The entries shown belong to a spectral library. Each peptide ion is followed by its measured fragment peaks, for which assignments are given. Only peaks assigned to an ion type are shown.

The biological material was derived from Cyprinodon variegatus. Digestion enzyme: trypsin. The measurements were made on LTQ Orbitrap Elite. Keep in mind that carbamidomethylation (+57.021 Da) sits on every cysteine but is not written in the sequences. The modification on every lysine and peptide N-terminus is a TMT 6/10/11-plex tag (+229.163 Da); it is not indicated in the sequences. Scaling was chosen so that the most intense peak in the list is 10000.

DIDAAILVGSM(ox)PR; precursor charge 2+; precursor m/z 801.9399
175.119=1580 <y1>
230.170=5413 <whole tag>
255.145=4058 <y2-NH3>
272.172=2443 <y2>
345.197=7490 <b1>
430.285=1706 <a2>
573.308=6292 <b3>
644.344=5117 <b4>
687.387=2485 <a5>
711.412=1234 <y7-CH4SO>
715.382=10000 <b5>
828.466=9561 <b6>
941.550=4201 <b7>
966.573=5296 <y10-CH4SO>
1081.593=1277 <y11-CH4SO>
1194.681=3254 <y12-CH4SO>
Reliability: 99%

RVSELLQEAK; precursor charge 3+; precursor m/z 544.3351
101.070=611 <immonium Q>
102.055=451 <immonium E>
230.170=2830 <whole tag>
376.275=2703 <y1>
447.313=3308 <y2>
468.312=421 <b2-NH3>
555.345=852 <b3-NH3>
558.345=477 <y3-H2O>
576.355=2979 <y3>
673.418=7070 <a4>
684.387=2937 <b4-NH3>
687.388=1979 <y4-NH3>
701.414=10000 <b4>
704.413=1708 <y4>
786.504=5156 <a5>
797.471=1748 <b5-NH3>
814.499=4392 <b5>
817.497=429 <y5>
899.586=2961 <a6>
910.551=396 <b6-NH3>
927.583=2418 <b6>
Reliability: 99%